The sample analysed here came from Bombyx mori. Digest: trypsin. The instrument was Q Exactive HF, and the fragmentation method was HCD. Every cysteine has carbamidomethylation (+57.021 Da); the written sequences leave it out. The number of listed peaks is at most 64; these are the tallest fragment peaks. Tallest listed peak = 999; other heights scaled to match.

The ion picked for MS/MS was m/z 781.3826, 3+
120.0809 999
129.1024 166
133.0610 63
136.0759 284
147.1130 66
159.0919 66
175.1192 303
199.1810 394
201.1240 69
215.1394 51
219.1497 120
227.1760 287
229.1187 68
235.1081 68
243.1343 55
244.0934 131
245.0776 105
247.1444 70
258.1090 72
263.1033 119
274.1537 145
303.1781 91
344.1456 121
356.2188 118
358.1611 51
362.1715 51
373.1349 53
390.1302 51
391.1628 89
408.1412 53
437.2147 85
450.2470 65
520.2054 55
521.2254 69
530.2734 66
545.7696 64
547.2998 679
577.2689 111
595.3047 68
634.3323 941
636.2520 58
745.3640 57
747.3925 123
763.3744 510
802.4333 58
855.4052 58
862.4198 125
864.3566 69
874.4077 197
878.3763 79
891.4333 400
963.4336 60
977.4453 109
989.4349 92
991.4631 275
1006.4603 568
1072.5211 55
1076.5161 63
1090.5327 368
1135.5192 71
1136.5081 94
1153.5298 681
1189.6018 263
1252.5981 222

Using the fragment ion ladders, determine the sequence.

Precursor m/z = 781.3826, charge = 3+, neutral mass = 2341.126 Da.

y ions: C-terminus first, starting mass water plus a proton (19.018):
y1 175.1192: +156.1014 = R
y2 303.1781: +128.0589 = Q
y3 450.2470: +147.0689 = F
y4 547.2998: +97.0528 = P
y5 634.3323: +87.0325 = S
y6 763.3744: +129.0421 = E
y7 891.4333: +128.0589 = Q
y8 1006.4603: +115.0270 = D
y9 1153.5298: +147.0695 = F
y10 1252.5981: +99.0683 = V
Spacing between the final y ion and MH+: 1089.54 = unidentified residues

b series from the N-terminal end, starting value H+ (1.007):
b2 227.1760: +226.1687 = a gap consistent with L/I + L/I
b3 356.2188: +129.0428 = E
b? 747.3925: +391.1737 = unidentified residues
b? 862.4198: +115.0273 = D
b? 991.4631: +129.0433 = E
b? 1090.5327: +99.0696 = V
b? 1189.6018: +99.0691 = V

From these steps alone: [226.1687 Da]E[391.1737 Da]DEVVFDQESPFQR.

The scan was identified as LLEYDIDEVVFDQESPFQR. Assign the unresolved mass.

The gap of 226.1687 is LL, calculated 226.168.
The gap of 391.1737 is YDI, calculated 391.174.
Calculated mass 2341.111 Da; observed 2341.126 Da.

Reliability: firm, 99%
Marked peaks:
| m/z | ion |
|---|---|
| 120.0809 | imm. F |
| 136.0759 | imm. Y |
| 175.1192 | y1 |
| 199.1810 | a2 |
| 201.1240 | int DI-CO |
| 215.1394 | int LE-CO |
| 219.1497 | int VF-CO |
| 227.1760 | b2 |
| 229.1187 | int DI |
| 235.1081 | int FD-CO |
| 243.1343 | int LE |
| 244.0934 | int DQ |
| 245.0776 | int DE |
| 247.1444 | int VF |
| 258.1090 | int QE |
| 263.1033 | int FD |
| 274.1537 | y4^2 |
| 303.1781 | y2 |
| 344.1456 | int DID |
| 356.2188 | b3 |
| 358.1611 | int IDE |
| 362.1715 | int VFD |
| 373.1349 | int DQE |
| 390.1302 | int EYD-H2O |
| 391.1628 | int FDQ |
| 408.1412 | int EYD |
| 437.2147 | y7-H2O^2 |
| 450.2470 | y3 |
| 520.2054 | int FDQE |
| 521.2254 | int LEYD |
| 530.2734 | y4-NH3 |
| 547.2998 | y4 |
| 577.2689 | y9^2 |
| 634.3323 | y5 |
| 745.3640 | y6-H2O |
| 747.3925 | b6 |
| 763.3744 | y6 |
| 862.4198 | b7 |
| 874.4077 | y7-NH3 |
| 891.4333 | y7 |
| 989.4349 | y8-NH3 |
| 991.4631 | b8 |
| 1006.4603 | y8 |
| 1072.5211 | b9-H2O |
| 1090.5327 | b9 |
| 1135.5192 | y9-H2O |
| 1136.5081 | y9-NH3 |
| 1153.5298 | y9 |
| 1189.6018 | b10 |
| 1252.5981 | y10 |